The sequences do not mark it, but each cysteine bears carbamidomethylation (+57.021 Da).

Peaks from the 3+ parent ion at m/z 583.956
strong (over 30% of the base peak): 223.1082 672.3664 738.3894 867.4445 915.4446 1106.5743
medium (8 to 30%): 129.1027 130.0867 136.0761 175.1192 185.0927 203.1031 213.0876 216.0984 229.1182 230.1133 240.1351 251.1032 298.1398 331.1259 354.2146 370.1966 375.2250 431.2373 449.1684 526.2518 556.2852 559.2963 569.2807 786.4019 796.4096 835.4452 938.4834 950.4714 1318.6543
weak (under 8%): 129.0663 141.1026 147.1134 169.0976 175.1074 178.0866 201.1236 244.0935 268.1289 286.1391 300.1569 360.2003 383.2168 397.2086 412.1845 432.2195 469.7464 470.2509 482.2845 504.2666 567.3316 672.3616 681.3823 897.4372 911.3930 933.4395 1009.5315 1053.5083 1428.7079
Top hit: TTTQPDPAAGAAVHAADR
Certainty: secure, 99%
Next best: none found
Elemental formula: C72H116N24O27
Calculated monoisotopic mass: 1748.8442 Da
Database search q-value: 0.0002
Precursor neutral mass: 1748.846 Da
Peak identities:
  175.1192 y1
  432.2195 y4
  569.2807 y5
  370.1966 y7++
  867.4445 y9
  938.4834 y10
  469.7464 y10++
  1106.5743 y12
  203.1031 b2
  1318.6543 b14
  1428.7079 y15-H2O
  185.0927 b2-H2O
  286.1391 b3-H2O
  175.1074 a2
  240.1351 int. PAA
  470.2509 y10++ M+1

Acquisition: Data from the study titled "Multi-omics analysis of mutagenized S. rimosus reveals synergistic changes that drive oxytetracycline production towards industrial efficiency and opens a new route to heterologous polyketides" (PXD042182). Sample: Streptomyces rimosus subsp. rimosus. Digestion of the proteins employed trypsin. Instrument for these spectra: Q Exactive HF. Fragment peaks have been charge-reduced to 1+ wherever their charge could be determined.